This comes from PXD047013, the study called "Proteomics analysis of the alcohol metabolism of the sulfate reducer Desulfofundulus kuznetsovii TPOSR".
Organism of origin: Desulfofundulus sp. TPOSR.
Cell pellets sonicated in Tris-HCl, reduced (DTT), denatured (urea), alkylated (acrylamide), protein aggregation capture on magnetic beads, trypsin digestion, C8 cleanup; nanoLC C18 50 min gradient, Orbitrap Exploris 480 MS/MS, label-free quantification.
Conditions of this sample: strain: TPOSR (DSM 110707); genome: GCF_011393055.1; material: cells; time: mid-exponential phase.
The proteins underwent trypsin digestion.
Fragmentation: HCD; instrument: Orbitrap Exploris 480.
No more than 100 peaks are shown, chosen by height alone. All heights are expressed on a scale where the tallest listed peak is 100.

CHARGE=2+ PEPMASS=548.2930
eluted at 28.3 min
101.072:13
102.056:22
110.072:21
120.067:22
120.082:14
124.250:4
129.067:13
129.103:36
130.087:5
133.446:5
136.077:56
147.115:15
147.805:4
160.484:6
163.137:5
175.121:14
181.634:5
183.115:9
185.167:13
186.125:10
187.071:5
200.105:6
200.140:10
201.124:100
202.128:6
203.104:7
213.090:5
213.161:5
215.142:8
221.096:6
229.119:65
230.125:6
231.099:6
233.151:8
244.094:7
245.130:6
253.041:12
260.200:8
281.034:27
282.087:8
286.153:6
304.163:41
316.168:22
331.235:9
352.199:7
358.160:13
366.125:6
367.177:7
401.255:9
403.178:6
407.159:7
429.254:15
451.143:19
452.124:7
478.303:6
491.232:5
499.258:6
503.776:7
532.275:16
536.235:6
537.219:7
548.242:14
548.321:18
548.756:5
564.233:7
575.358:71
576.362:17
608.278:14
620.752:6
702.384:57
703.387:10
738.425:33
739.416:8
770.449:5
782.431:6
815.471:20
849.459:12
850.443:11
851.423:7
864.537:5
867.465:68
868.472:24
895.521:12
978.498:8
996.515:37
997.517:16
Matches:
1. VEEYPFAIK 99%
Modified residues: none
Theoretical neutral mass: 1094.5648 Da
Precursor mass error: +6.1 ppm
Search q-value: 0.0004
Protein: Nicotinamidase/pyrazinamidase (SAMN02745219_00961, A0A1M6DL03)
Position in protein: 87-95
Peptide ends: one end was not made by the enzyme
Stretches of unproven order: none
Peak annotations: y1 (147.115) | y2 (260.200) | y3 (331.235) | y4 (478.303) | y5 (575.358) | y6 (738.425) | y7 (867.465) | y8 (996.515) | b2 (229.119) | b3 (358.160) | y1-H2O (129.103) | y1-NH3 (130.087) | y7-H2O (849.459) | y7-NH3 (850.443) | y8-H2O (978.498) | a2 (201.124) | internal PF (245.130) | internal PFA (316.168) | internal PFAI (429.254) | imm E (102.056) | imm F (120.082) | imm Y (136.077) | a2+i (202.128) | b2+i (230.125) | y5+i (576.362) | y7+i (868.472) | y8+i (997.517)